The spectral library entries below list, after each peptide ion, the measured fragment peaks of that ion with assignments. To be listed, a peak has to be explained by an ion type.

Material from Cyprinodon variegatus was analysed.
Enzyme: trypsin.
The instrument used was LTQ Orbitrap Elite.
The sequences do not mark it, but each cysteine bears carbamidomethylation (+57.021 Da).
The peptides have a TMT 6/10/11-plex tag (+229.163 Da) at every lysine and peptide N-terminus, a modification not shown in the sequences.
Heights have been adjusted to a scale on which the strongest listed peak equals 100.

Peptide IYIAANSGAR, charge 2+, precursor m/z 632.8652
136.076	11	Y immonium
175.119	29	y1
229.129	6	y2-NH3
230.170	100	tag ion
257.125	5	int(AAN)
286.151	8	y3-NH3
315.259	25	a1
343.254	29	b1
348.191	7	int(YIA)
373.183	8	y4-NH3
390.210	4	y4
478.322	4	a2
487.226	8	y5-NH3
506.318	32	b2
575.288	5	y6
591.406	5	a3
619.401	22	b3
646.325	18	y7
690.438	36	b4
759.411	11	y8
761.475	16	b5
875.513	7	b6
905.445	4	y9-NH3
922.471	32	y9
1264.722	36	precursor
Assignment confidence: 99%

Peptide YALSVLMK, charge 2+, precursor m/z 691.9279
136.076	2	Y immonium
230.170	100	tag ion
254.149	4	int(ALS-H2O)
272.160	3	int(ALS)
282.182	2	int(LSV-H2O)
300.192	3	int(LSV)
365.238	22	a1
376.275	21	y1
393.233	50	b1
436.275	8	a2
464.270	47	b2
507.316	21	y2
549.357	5	a3
577.355	27	b3
620.399	20	y3
636.388	4	a4
646.376	11	b4-H2O
664.386	55	b4
719.468	6	y4
735.458	10	a5
745.445	8	b5-H2O
763.453	22	b5
806.501	12	y5
858.526	2	b6-H2O
876.543	9	b6
919.582	9	y6
990.619	8	y7
1007.573	4	b7
1382.847	30	precursor
Assignment confidence: 99%

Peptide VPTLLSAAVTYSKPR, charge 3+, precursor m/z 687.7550
136.076	9	Y immonium
175.120	8	y1
230.170	100	tag ion
272.173	8	y2
294.182	7	int(PTL-H2O)
301.244	27	a1
312.192	6	int(PTL)
329.238	20	b1
527.339	12	b3
540.326	5	y7++
640.423	23	b4
753.506	8	b5
980.568	22	y6
1150.683	6	y8
1291.708	6	y10-NH3
1308.738	33	y10
Assignment confidence: 99%

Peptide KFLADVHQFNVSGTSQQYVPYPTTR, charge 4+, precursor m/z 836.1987
101.071	10	Q immonium
110.071	18	H immonium
136.076	18	Y immonium
175.119	6	y1
197.129	4	int(VP)
214.118	4	int(NV)
216.097	5	int(SQ)
230.170	8	tag ion
233.128	6	int(PY-CO)
261.123	4	int(PY)
423.931	6	b7+++
457.240	17	y4-NH3
474.266	15	y4
515.636	7	b9+++
637.330	7	y5
734.383	70	y6
833.448	12	y7
996.505	10	y8
1033.643	83	b5
1124.568	8	y9
1132.701	51	b6
1241.777	19	a7
1269.764	40	b7
1353.229	5	b20++
1397.831	89	b8
1544.896	13	b9
1658.934	100	b10
Assignment confidence: 99%

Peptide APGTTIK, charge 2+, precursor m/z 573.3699
230.170	100	tag ion
238.119	2	int(PGT-H2O)
256.129	5	int(PGT)
273.212	45	a1
301.207	40	b1
357.177	5	int(PGTT)
376.276	26	y1
398.259	2	b2
423.268	1	y6++
455.281	3	b3
489.360	12	y2
528.332	2	a4
556.329	6	b4
590.407	12	y3
629.381	2	a5
639.367	2	b5-H2O
657.377	7	b5
691.461	4	y4
748.477	13	y5
770.461	4	b6
827.516	2	y6-H2O
845.529	57	y6
1145.730	38	precursor
Assignment confidence: 99%